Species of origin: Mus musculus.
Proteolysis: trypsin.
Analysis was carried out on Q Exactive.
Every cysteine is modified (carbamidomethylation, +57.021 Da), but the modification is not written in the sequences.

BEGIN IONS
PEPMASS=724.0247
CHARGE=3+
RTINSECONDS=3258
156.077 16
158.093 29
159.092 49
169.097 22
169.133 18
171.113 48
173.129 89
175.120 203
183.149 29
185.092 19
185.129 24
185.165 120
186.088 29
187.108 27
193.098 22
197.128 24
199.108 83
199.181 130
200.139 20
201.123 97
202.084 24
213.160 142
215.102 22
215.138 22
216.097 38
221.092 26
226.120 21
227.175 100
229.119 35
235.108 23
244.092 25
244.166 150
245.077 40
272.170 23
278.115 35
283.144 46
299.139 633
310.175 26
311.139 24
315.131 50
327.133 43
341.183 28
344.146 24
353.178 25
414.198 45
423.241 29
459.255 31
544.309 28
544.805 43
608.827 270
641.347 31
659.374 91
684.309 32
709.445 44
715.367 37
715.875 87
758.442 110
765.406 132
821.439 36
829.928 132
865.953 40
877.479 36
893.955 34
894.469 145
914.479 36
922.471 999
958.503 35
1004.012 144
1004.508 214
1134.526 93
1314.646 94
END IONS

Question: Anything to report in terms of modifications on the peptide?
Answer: None.

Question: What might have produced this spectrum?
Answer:
1. YYGGAEVVDEIELLCQRR: 0.99

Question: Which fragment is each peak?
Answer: 175.120 is y1 +R, 423.241 is y6^2, 544.309 is y8^2 +IE, 608.827 is y9^2 +E, 715.875 is y11^2 +VD, 765.406 is y12^2 +V, 829.928 is y13^2 +E, 893.955 is y15^2 +GA, 922.471 is y16^2 +G, 1004.012 is y17^2 +Y, 327.133 is b2 +YY, 158.093 is y1-NH3, 715.367 is y5-NH3, 1314.646 is y10-NH3, 299.139 is a2, 186.088 is int. GGA, 187.108 is int. VD-CO, 193.098 is int. YG-CO, 199.181 is int. LL-CO, 201.123 is int. EV-CO, 215.102 is int. VD, 221.092 is int. YG, 227.175 is int. LL, 229.119 is int. EV, 245.077 is int. DE, 278.115 is int. YGG, 315.131 is int. GGAE, 344.146 is int. VDE, 1004.508 is y17^2 M+1

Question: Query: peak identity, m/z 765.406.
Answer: m/z 765.406 corresponds to y12^2, i.e. the last 12 residues (VVDEIELLCQRR), charge 2+.